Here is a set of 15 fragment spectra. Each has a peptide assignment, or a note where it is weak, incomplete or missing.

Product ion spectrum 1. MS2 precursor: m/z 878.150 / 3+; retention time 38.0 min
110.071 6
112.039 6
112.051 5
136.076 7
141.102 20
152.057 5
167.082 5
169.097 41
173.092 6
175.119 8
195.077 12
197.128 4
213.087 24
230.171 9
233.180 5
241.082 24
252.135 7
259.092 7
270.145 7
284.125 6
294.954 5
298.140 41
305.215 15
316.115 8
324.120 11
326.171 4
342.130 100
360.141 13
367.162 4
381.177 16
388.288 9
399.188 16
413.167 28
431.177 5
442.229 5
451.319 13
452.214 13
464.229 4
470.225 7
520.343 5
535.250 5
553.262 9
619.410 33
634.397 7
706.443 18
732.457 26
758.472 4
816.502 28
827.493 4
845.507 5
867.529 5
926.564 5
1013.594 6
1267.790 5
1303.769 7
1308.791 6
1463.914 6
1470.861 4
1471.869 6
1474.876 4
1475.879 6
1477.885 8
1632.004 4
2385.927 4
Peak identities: y1+ +K[TMTpro] at 451.32 | y3+ +PA at 619.41 | y4+ +S at 706.44 | y6+ +EK[TMTpro] at 1267.79 | y6++ at 634.40 | y8+ +PV at 1463.91 | y8++ at 732.46 | y10+ +PA at 1632.00 | y10++ at 816.50 | b2+ +[Acetyl]-SE at 259.09 | b3+ +T at 360.14 | b4+ +A at 431.18 | b2-H2O+ at 241.08 | b3-H2O+ at 342.13 | b4-H2O+ at 413.17 | internal-AP-CO at 141.10 | internal-AP at 169.10 | internal-TA at 173.09 | internal-PV at 197.13 | internal-TAP-H2O at 252.14 | internal-TAP at 270.15 | internal-PAE at 298.14 | internal-PVE at 326.17 | internal-ETAP at 399.19 | internal-PAETA at 470.23 | internal-K[TMTpro]S at 520.34 | internal-PVEK[TMTpro] at 758.47 | internal-PVEK[TMTpro]S at 845.51 | internal-PAPVEK[TMTpro] at 926.56 | whole tag at 305.22
Candidate: [Acetyl]-SETAPAETATPAPVEK[TMTpro]SPAK[TMTpro] (prob. 0.90)
Matched intensity: 67%; Cleavages seen: 9 of 19; From protein: Histone H1.5 (H1-5, P16401); Protein positions: 2-21; Order taken from the database: S1-E2, P5-T10, P11-A12, P13-V14, E15-K16, P18-A19

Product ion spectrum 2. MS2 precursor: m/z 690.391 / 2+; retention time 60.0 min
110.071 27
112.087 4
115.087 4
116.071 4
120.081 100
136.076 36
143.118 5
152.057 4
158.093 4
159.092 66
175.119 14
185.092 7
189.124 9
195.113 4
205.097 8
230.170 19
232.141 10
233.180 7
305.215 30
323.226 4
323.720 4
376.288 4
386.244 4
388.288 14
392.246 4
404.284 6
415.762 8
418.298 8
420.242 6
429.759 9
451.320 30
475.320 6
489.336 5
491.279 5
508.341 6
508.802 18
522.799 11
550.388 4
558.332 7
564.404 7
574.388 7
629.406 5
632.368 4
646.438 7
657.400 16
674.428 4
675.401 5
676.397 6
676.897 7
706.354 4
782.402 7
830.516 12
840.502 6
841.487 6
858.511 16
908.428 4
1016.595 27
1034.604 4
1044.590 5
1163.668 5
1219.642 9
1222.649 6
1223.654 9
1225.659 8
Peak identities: y2+ +GL at 189.12 | y6+ at 706.35 | b4+ at 674.43 | b5++ +P at 386.24 | b6+ +S at 858.51 | b6++ at 429.76 | b7+ +W at 1044.59 | b7++ at 522.80 | b3-NH3+ at 558.33 | b4-NH3+ at 657.40 | b6-H2O+ at 840.50 | b6-NH3+ at 841.49 | a6+ at 830.52 | a7+ at 1016.60 | imm R-NH3 at 112.09 | imm F at 120.08 | imm W at 159.09 | whole tag at 305.22
Candidate: [TMTpro]-RGGVPSWFGL (prob. 0.99)
Matched intensity: 47%; Cleavages seen: 5 of 9; From protein: Large ribosomal subunit protein uL23m (MRPL23, Q16540); Protein positions: 144-153; Order taken from the database: R1-V4, G9-L10

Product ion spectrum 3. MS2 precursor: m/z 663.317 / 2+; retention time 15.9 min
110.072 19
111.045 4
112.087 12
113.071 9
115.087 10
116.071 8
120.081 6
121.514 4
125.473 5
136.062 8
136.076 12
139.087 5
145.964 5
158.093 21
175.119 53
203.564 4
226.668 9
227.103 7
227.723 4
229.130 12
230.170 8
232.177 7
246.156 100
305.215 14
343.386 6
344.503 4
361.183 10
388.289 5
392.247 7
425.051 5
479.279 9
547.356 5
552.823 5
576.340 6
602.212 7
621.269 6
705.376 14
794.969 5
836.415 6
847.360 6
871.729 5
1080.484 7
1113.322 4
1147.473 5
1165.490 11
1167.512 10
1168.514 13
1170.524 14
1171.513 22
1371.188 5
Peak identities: y1+ +R at 175.12 | y2+ +A at 246.16 | y3+ +D at 361.18 | y5+ +ME at 621.27 | y7+ +PE at 847.36 | b1+ +[TMTpro]-S at 392.25 | b2+ +S at 479.28 | b4+ +PE at 705.38 | b5+ +M at 836.42 | b7+ +ED at 1080.48 | y1-NH3+ at 158.09 | y2-NH3+ at 229.13 | internal-PE at 227.10 | internal-PEMED at 602.21 | imm R-NH3 at 112.09 | whole tag at 305.22
Candidate: [TMTpro]-SSPEMEDAR (prob. 0.99)
Matched intensity: 53%; Cleavages seen: 7 of 8; From protein: Msx2-interacting protein (SPEN, Q96T58); Protein positions: 1005-1013; Order taken from the database: P3-E4

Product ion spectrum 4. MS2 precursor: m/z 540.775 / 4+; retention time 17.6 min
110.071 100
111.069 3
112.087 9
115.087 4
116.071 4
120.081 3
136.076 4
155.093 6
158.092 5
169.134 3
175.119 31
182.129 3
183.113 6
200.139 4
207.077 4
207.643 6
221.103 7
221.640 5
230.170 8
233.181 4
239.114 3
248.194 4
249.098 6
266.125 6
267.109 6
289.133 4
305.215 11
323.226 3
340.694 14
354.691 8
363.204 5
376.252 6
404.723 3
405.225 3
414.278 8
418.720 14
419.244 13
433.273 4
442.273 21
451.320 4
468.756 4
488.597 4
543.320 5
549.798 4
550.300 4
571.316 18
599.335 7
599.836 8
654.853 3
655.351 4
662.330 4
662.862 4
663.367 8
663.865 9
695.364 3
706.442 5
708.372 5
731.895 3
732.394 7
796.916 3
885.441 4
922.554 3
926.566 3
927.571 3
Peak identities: y1+ +R at 175.12 | y3+ +LM at 419.24 | y5+ +QD at 662.33 | b1+ +[TMTpro]-H at 442.27 | b1++ at 221.64 | b2+ +E at 571.32 | b3+ +H at 708.37 | b3++ at 354.69 | b4++ +Q at 418.72 | y1-NH3+ at 158.09 | y2-NH3+ at 289.13 | a1+ at 414.28 | a2+ at 543.32 | internal-EH-CO at 239.11 | internal-EH-H2O at 249.10 | internal-HQ at 266.13 | internal-EH at 267.11 | imm H at 110.07 | imm R-NH3 at 112.09 | whole tag at 305.22
Candidate: [TMTpro]-HEHQVM[Oxidation]LM[Oxidation]RQDLMR (prob. 0.99)
Matched intensity: 58%; Cleavages seen: 7 of 13; From protein: Non-POU domain-containing octamer-binding protein (NONO, Q15233); Protein positions: 305-318; Order taken from the database: V5-R9, Q10-D11, L12-M13

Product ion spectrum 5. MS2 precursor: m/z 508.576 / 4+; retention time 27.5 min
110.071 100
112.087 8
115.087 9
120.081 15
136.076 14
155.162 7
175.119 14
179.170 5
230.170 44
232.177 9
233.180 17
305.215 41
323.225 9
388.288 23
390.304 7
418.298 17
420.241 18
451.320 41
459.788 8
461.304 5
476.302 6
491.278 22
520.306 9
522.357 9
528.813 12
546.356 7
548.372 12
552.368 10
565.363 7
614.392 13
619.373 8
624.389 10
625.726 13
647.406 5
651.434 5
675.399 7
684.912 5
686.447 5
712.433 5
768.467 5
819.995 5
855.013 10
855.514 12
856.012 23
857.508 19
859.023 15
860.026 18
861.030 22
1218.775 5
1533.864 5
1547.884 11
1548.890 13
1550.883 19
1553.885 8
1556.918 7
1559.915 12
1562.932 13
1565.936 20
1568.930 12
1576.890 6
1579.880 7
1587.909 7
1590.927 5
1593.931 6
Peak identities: y1+ +K[TMTpro] at 451.32 | y2+ +T at 552.37 | y3+ +V at 651.43 | b1+ +[TMTpro]-I at 418.30 | b3-NH3+ at 614.39 | b5-NH3+ at 768.47 | a1+ at 390.30 | imm R-NH3 at 112.09 | imm Y at 136.08 | whole tag at 305.22
Candidate: [TMTpro]-IGRPGYK[TMTpro]VTK[TMTpro] (prob. 0.90)
Matched intensity: 19%; Cleavages seen: 4 of 9; From protein: Splicing factor 3A subunit 2 (SF3A2, Q15428); Protein positions: 112-121; Order taken from the database: G2-K7

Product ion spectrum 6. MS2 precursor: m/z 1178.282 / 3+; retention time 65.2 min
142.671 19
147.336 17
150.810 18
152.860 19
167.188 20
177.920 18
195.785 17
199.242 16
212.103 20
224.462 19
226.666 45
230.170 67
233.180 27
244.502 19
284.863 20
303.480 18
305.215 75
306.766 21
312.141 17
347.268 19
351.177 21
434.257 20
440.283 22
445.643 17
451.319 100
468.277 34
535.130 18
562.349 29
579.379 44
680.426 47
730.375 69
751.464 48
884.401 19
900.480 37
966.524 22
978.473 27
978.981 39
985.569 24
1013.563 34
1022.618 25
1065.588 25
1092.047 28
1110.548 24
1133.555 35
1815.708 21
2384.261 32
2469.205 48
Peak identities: y1+ +K[TMTpro] at 451.32 | y2+ +Q at 579.38 | y3+ +T at 680.43 | y4+ +A at 751.46 | y7+ +SAL at 1022.62 | b1+ +[TMTpro]-Y at 468.28 | b3+ +FD at 730.38 | b5+ +LG at 900.48 | b6+ +L at 1013.56 | y2-NH3+ at 562.35 | b17-NH3++ at 1133.56 | a1+ at 440.28 | a6+ at 985.57 | whole tag at 305.22
Candidate: [TMTpro]-YFDLGLPNRDQTDDQVTIDSALATQK[TMTpro] (prob. 0.90)
Matched intensity: 44%; Cleavages seen: 9 of 25; From protein: Isocitrate dehydrogenase [NADP], mitochondrial (IDH2, P48735); Protein positions: 81-106; Order taken from the database: F2-D3, L4-G5, P7-D19, S20-L22

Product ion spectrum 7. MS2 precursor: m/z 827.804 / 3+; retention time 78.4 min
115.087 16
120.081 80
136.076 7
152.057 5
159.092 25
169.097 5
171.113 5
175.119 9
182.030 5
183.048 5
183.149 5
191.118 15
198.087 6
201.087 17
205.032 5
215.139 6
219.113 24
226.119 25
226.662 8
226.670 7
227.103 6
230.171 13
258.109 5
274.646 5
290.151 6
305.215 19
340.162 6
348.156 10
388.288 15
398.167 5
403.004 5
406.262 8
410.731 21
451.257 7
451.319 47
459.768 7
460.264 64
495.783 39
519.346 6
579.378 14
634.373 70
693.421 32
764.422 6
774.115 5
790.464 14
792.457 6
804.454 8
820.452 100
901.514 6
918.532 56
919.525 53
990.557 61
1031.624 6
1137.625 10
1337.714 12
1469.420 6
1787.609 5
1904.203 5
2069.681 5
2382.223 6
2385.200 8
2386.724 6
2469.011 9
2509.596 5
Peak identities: y1+ +K[TMTpro] at 451.32 | y2+ +Q at 579.38 | y3+ +N at 693.42 | y5+ +PQ at 918.53 | y5++ at 459.77 | y6+ +I at 1031.62 | b1+ +[TMTpro]-T at 406.26 | b2+ +I at 519.35 | b3+ +D at 634.37 | b4+ +W at 820.45 | b5+ +V at 919.53 | b6+ +A at 990.56 | b7+ +F at 1137.63 | b9+ +AE at 1337.71 | y4-NH3+ at 804.45 | y5-NH3++ at 451.26 | b5-H2O+ at 901.51 | a4+ at 792.46 | internal-VA at 171.11 | internal-AF-CO at 191.12 | internal-AE at 201.09 | internal-AF at 219.11 | internal-PQ at 226.12 | internal-AFA at 290.15 | internal-PQN at 340.16 | internal-FAE at 348.16 | imm F at 120.08 | imm W at 159.09 | whole tag at 305.22
Candidate: [TMTpro]-TIDWVAFAEIIPQNQK[TMTpro] (prob. 0.99)
Matched intensity: 68%; Cleavages seen: 13 of 15; From protein: ATP synthase peripheral stalk subunit d, mitochondrial (ATP5PD, O75947); Protein positions: 10-25; Order taken from the database: A8-E9, P12-Q13

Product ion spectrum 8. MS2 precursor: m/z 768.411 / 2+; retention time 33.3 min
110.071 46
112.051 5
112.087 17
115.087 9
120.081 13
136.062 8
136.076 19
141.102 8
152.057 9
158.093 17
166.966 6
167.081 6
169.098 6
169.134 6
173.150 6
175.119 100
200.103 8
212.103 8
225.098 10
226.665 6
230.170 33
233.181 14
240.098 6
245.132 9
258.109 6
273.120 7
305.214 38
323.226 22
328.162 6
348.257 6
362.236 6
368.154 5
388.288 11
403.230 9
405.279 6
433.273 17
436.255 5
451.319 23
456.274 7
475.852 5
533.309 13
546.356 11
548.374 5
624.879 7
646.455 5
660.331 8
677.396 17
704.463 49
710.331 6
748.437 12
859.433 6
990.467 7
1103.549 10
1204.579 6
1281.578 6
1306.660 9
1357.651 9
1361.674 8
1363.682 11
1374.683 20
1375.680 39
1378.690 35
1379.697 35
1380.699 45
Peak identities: y1+ +R at 175.12 | y3+ +LD at 403.23 | y5+ +QE at 660.33 | y7+ +AQ at 859.43 | y8+ +M at 990.47 | y9+ +L at 1103.55 | b1+ +[TMTpro]-Q at 433.27 | b2+ +L at 546.36 | b3+ +M at 677.40 | b4+ +A at 748.44 | y1-NH3+ at 158.09 | y2-NH3+ at 273.12 | a1+ at 405.28 | internal-AQQ at 328.16 | imm R-NH3 at 112.09 | whole tag at 305.21
Candidate: [TMTpro]-QLMAQQELDR (prob. 0.99)
Matched intensity: 31%; Cleavages seen: 7 of 9; Order taken from the database: Q6-E7, L8-D9

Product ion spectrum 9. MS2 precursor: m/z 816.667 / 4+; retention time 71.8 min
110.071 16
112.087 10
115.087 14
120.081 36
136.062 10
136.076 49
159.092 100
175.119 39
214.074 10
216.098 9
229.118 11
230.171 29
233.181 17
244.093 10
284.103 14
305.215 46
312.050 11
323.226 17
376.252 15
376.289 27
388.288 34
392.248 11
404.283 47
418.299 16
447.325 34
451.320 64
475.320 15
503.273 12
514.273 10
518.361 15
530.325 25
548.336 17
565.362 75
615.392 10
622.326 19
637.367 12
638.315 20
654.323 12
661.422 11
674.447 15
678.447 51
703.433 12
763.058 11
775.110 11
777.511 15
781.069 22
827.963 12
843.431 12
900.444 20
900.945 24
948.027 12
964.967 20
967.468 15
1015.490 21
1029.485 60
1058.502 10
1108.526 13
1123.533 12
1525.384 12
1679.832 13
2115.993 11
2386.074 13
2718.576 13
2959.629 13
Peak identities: y1+ +K[TMTpro] at 451.32 | y2+ +N at 565.36 | y3+ +L at 678.45 | y4+ +V at 777.51 | b1+ +[TMTpro]-S at 392.25 | b3+ +MD at 638.32 | b6+ +LSE at 967.47 | b13++ at 900.44 | b14++ +E at 964.97 | b15++ +E at 1029.49 | y2-NH3+ at 548.34 | y3-NH3+ at 661.42 | imm R-NH3 at 112.09 | imm Y at 136.08 | imm W at 159.09 | whole tag at 305.22 | b13++ isotope at 900.95
Candidate: [TMTpro]-SMDLSEYIIRGDDEEWNEVLNK[TMTpro] (prob. 0.90)
Matched intensity: 44%; Cleavages seen: 10 of 21; From protein: RNA cytidine acetyltransferase (NAT10, Q9H0A0); Protein positions: 957-978; Order taken from the database: M2-D3, L4-E6, Y7-D13, W16-E18

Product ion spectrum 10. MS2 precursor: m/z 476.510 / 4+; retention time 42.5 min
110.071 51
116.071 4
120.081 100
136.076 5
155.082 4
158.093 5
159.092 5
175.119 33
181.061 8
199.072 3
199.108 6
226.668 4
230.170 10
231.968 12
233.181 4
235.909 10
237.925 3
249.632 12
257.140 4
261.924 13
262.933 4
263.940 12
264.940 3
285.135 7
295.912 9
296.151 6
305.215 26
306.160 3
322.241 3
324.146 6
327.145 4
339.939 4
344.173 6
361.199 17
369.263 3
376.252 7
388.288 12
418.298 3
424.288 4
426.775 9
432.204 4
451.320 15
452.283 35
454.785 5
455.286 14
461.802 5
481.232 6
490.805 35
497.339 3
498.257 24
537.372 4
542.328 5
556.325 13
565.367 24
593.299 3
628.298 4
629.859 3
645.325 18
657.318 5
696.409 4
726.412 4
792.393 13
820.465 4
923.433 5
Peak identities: y1+ +R at 175.12 | y2+ +W at 361.20 | y3+ +H at 498.26 | y3++ at 249.63 | y4+ +F at 645.33 | y5+ +F at 792.39 | y6+ +M at 923.43 | b1++ +[TMTpro]-K[TMTpro] at 369.26 | b2++ +D at 426.78 | b3++ +G at 455.29 | b4++ +A at 490.81 | b5++ +M at 556.33 | b6++ +F at 629.86 | y1-NH3+ at 158.09 | y2-NH3+ at 344.17 | y3-NH3+ at 481.23 | y4-NH3+ at 628.30 | internal-FH-CO at 257.14 | internal-FH at 285.14 | internal-HW-CO at 296.15 | internal-HW at 324.15 | internal-FFH at 432.20 | imm H at 110.07 | imm F at 120.08 | imm W at 159.09 | whole tag at 305.22
Candidate: [TMTpro]-K[TMTpro]DGAMFFHWR (prob. 0.99)
Matched intensity: 61%; Cleavages seen: 9 of 9; From protein: DNA methyltransferase 1-associated protein 1 (DMAP1, Q9NPF5); Protein positions: 106-115; Order taken from the database: none

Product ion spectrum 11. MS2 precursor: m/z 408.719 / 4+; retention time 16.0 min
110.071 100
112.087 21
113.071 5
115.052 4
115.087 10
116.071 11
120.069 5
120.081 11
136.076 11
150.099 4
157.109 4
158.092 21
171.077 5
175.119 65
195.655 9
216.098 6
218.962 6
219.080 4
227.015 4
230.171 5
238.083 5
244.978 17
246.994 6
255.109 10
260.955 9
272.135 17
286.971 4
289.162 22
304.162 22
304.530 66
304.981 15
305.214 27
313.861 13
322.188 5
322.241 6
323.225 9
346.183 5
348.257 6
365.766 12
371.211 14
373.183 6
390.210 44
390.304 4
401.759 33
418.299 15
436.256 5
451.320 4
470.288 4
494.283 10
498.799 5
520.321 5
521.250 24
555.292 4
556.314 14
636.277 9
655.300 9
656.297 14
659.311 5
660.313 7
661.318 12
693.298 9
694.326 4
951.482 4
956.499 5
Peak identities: y1+ +R at 175.12 | y2+ +N at 289.16 | y3+ +T at 390.21 | y4+ +M at 521.25 | y5+ +D at 636.28 | y6+ +G at 693.30 | b1+ +[TMTpro]-I at 418.30 | b4++ +IRD at 401.76 | b5++ +H at 470.29 | b5+++ at 313.86 | b6++ +G at 498.80 | b7++ +D at 556.31 | b7+++ at 371.21 | y1-H2O+ at 157.11 | y1-NH3+ at 158.09 | y2-NH3+ at 272.14 | y3-NH3+ at 373.18 | a1+ at 390.30 | internal-TN at 216.10 | imm H at 110.07 | imm R-NH3 at 112.09 | whole tag at 305.21
Candidate: [TMTpro]-IIRDHGDMTNR (prob. 0.99)
Matched intensity: 56%; Cleavages seen: 8 of 10; From protein: Pre-mRNA-processing-splicing factor 8 (PRPF8, Q6P2Q9); Protein positions: 69-79; Order taken from the database: I2-D4

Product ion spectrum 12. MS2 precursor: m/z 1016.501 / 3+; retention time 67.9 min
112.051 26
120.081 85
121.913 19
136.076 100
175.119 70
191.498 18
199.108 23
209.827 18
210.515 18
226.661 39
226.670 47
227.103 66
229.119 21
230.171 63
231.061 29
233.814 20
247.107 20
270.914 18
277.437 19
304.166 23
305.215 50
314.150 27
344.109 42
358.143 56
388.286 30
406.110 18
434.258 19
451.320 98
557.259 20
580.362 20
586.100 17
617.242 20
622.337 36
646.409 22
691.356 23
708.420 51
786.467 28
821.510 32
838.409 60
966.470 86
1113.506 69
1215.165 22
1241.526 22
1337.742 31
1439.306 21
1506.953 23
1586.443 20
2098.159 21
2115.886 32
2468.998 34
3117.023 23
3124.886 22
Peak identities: y1+ +K[TMTpro] at 451.32 | y2+ +E at 580.36 | y3+ +Q at 708.42 | y4+ +I at 821.51 | b1+ +[TMTpro]-E at 434.26 | b3+ +ST at 622.34 | b5+ +SE at 838.41 | b6+ +Q at 966.47 | b7+ +M[Oxidation] at 1113.51 | b4-H2O+ at 691.36 | internal-PEM at 358.14 | imm F at 120.08 | imm Y at 136.08 | whole tag at 305.22
Candidate: [TMTpro]-ESTSEQM[Oxidation]PSFPEMVYYIQEK[TMTpro] (prob. 0.90)
Matched intensity: 43%; Cleavages seen: 9 of 19; From protein: Proteasome adapter and scaffold protein ECM29 (ECPAS, Q5VYK3); Protein positions: 548-567; Order taken from the database: S2-T3, S4-E5, P8-Y16

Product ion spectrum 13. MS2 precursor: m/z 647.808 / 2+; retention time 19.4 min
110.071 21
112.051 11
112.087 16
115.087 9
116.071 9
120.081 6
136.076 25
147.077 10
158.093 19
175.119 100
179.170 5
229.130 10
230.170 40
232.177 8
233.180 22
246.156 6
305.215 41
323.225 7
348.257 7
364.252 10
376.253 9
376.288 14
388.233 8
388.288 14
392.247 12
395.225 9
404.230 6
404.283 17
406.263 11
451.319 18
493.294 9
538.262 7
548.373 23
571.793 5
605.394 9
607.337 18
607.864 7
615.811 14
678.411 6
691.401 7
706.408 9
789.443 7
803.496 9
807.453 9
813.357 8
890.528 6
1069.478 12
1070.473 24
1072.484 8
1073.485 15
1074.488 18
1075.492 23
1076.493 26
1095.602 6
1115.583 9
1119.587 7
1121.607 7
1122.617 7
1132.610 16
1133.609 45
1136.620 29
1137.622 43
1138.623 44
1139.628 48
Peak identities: y1+ +R at 175.12 | y4+ +AYE at 538.26 | b1+ +[TMTpro]-S at 392.25 | y1-NH3+ at 158.09 | a1+ at 364.25 | precursor-CH4SO++ at 615.81 | imm R-NH3 at 112.09 | imm Y at 136.08 | whole tag at 305.22
Candidate: [TMTpro]-SMM[Oxidation]SAYER (prob. 0.45) / [TMTpro]-SM[Oxidation]MSAYER (prob. 0.45)
These differ only in where the modification sits.
From protein: Protein SON (SON, P18583)

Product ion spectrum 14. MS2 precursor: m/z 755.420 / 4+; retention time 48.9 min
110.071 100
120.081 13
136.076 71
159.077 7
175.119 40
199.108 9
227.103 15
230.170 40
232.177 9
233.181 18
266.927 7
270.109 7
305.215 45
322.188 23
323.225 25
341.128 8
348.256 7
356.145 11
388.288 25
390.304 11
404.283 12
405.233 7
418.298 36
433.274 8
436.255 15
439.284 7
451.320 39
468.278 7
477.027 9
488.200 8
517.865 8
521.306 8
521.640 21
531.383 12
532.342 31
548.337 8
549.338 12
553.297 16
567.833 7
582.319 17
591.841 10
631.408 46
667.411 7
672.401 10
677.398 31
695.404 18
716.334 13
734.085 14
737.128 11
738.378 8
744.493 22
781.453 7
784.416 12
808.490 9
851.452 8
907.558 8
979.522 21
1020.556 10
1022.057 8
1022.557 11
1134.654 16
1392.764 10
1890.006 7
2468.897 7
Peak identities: y1+ +R at 175.12 | y2+ +F at 322.19 | y7+ at 1134.65 | y7++ at 567.83 | b1+ +[TMTpro]-V at 404.28 | b2+ +Q at 532.34 | b3+ +V at 631.41 | b4+ +L at 744.49 | b5+ +Y at 907.56 | internal-PDG at 270.11 | imm H at 110.07 | imm F at 120.08 | imm Y at 136.08 | whole tag at 305.22
Candidate: [TMTpro]-VQVLYPDGQAQMIHPK[TMTpro]PADFR (prob. 0.90)
Matched intensity: 40%; Cleavages seen: 8 of 20; From protein: Integrator complex subunit 4 (INTS4, Q96HW7); Protein positions: 863-883; Order taken from the database: P6-H14, P15-D19

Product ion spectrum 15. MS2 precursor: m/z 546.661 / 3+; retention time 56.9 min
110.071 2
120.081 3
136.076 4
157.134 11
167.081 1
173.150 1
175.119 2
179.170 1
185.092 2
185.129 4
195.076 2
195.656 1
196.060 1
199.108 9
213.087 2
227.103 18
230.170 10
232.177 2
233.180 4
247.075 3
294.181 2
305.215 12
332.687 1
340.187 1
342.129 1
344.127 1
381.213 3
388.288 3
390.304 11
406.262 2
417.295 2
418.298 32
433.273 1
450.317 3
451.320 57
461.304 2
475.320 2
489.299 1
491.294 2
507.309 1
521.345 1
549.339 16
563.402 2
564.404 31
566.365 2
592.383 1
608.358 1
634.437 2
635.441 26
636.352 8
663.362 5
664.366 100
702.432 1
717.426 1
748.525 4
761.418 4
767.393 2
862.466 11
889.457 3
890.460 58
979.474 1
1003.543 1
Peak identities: y1+ +K[TMTpro] at 451.32 | y2+ +L at 564.40 | y3+ +A at 635.44 | y4+ +I at 748.53 | b1+ +[TMTpro]-I at 418.30 | b2+ +M at 549.34 | b3+ +D at 664.37 | b4+ +P at 761.42 | b5+ +E at 890.46 | b6+ +I at 1003.54 | a1+ at 390.30 | a2+ at 521.35 | a5+ at 862.47 | internal-IA-CO at 157.13 | internal-DP-CO at 185.09 | internal-IA at 185.13 | internal-PE-CO at 199.11 | internal-DP at 213.09 | internal-PE at 227.10 | internal-MD at 247.08 | internal-PEI at 340.19 | internal-DPE at 342.13 | internal-MDP at 344.13 | whole tag at 305.22
Candidate: [TMTpro]-IMDPEIALK[TMTpro] (prob. 0.99)
Matched intensity: 82%; Cleavages seen: 8 of 8; From protein: Cleavage stimulation factor subunit 2 tau variant (CSTF2T, Q9H0L4); Protein positions: 181-189; Order taken from the database: none

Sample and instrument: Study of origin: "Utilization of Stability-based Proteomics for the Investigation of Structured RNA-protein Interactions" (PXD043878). Sample from Homo sapiens. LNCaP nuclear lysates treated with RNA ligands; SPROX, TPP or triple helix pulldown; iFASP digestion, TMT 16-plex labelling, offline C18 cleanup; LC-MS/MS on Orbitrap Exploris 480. Recorded for this sample: strain: LNCaP; material: nuclear lysate. The proteins had been digested by trypsin. Instrument = Orbitrap Exploris 480; fragmentation = HCD.